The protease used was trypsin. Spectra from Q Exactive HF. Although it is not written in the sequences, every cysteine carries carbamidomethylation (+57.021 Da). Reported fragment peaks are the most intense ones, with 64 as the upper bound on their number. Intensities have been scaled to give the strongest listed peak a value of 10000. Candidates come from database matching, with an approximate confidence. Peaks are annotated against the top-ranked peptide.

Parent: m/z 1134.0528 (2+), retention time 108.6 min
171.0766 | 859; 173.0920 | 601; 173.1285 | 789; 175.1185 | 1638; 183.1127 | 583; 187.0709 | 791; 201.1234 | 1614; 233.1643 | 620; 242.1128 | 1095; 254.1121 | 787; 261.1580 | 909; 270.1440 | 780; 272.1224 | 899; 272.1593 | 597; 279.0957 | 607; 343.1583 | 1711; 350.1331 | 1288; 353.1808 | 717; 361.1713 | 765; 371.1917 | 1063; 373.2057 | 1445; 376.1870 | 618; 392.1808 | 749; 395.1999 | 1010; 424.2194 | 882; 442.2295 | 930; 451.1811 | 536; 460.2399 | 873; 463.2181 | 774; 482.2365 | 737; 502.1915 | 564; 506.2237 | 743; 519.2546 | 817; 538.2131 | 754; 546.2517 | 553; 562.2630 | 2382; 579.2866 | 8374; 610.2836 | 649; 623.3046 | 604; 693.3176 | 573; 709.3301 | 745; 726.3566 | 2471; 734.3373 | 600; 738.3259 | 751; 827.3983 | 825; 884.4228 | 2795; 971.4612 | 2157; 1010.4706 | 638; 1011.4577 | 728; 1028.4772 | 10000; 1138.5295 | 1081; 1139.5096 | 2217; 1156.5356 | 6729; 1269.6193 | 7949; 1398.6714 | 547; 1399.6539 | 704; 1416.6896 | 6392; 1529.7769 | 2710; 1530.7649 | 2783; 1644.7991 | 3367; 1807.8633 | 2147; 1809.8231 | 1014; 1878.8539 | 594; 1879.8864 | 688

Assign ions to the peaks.
y1 +R: 175.1185
y3 +GY: 395.1999
y4 +S: 482.2365
y5 +P: 579.2866
y6 +F: 726.3566
y7 +T: 827.3983
y8 +G: 884.4228
y9 +S: 971.4612
y10 +G: 1028.4772
y11 +Q: 1156.5356
y12 +L: 1269.6193
y13 +F: 1416.6896
y14 +L: 1529.7769
y15 +D: 1644.7991
y16 +Y: 1807.8633
b2 +VT: 201.1234
b5 +STA: 460.2399
b6 +Y: 623.3046
b7 +D: 738.3259
y5-NH3: 562.2630
y6-NH3: 709.3301
y10-H2O: 1010.4706
y10-NH3: 1011.4577
y10-NH3++: 506.2237
y11-H2O: 1138.5295
y11-NH3: 1139.5096
y13-H2O: 1398.6714
y13-NH3: 1399.6539
b2-H2O: 183.1127
b3-H2O: 270.1440
b4-H2O: 371.1917
b5-H2O: 442.2295
a2: 173.1285
int. TA: 173.0920
int. LF-CO: 233.1643
int. PSG: 242.1128
int. LF: 261.1580
int. YD: 279.0957
int. AYD: 350.1331
int. TSTA: 361.1713
int. DLF: 376.1870
int. YDL: 392.1808
int. TAYD: 451.1811
int. AYDL: 463.2181

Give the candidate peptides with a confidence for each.
VTSTAYDLFLQGSGTFPSGYR (prob. 0.99)

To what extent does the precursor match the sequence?
+0.2 ppm, based on a calculated m/z of 1134.0526.

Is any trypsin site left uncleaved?
No missed cleavages.